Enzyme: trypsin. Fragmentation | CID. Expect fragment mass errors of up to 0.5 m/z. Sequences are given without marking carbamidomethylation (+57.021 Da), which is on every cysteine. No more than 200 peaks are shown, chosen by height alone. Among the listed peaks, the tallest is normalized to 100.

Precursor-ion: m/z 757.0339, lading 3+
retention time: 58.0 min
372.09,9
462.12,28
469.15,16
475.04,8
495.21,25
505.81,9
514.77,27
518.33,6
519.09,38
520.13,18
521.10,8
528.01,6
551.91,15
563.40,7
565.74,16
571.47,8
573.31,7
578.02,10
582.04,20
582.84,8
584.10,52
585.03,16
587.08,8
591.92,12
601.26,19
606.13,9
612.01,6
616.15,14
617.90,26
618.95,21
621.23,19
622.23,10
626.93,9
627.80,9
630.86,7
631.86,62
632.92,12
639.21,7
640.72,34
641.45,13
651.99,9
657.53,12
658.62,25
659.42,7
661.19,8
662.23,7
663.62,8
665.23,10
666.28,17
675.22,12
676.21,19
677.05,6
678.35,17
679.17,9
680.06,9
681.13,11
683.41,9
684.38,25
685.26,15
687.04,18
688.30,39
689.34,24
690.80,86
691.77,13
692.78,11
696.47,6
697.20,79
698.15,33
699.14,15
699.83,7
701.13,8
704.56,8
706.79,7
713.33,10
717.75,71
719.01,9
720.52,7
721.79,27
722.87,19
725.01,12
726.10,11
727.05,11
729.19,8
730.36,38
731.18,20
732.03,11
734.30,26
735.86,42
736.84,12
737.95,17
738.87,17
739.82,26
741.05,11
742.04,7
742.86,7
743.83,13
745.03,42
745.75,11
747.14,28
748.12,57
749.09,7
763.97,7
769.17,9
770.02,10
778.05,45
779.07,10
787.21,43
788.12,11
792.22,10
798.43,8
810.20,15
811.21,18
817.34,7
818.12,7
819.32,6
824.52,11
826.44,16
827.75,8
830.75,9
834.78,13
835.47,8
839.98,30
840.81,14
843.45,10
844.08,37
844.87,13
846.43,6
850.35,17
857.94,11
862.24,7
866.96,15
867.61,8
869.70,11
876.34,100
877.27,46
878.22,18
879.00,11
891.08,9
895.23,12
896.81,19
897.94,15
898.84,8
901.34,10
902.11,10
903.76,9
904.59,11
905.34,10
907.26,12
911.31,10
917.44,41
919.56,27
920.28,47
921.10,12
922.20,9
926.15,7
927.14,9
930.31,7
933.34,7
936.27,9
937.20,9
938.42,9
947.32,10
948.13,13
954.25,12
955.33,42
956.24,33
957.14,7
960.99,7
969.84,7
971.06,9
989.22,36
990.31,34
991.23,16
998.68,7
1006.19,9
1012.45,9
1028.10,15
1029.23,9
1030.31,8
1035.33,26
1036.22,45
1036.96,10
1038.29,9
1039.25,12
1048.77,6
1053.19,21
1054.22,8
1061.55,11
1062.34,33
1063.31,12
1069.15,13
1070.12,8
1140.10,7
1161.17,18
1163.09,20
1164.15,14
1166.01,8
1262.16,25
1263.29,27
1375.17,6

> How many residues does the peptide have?
Residue count: 21.

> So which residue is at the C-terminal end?
Lysine (K)

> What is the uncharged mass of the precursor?
2268.080 Da, obtained as 3 × (m/z − 1.00728).

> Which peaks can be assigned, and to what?
y4 = 462.12, y5 +G = 519.09, y7 +EV = 747.14, y8 +E = 876.34, y9 +I = 989.22, y11++ +GV = 573.31, y16++ = 850.35, b12++ = 640.72, b13++ +I = 697.20, b15++ +EE = 826.44, b19++ = 1012.45, b20++ +V = 1062.34, y7-H2O = 729.19, y5 isotope = 520.13, y8 isotope = 877.27

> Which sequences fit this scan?
EPMVIGHECAGVIEEVGSEVK (0.99)

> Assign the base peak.
The signal at m/z 876.34 corresponds to y8, namely the last 8 residues (EEVGSEVK), charge 1+.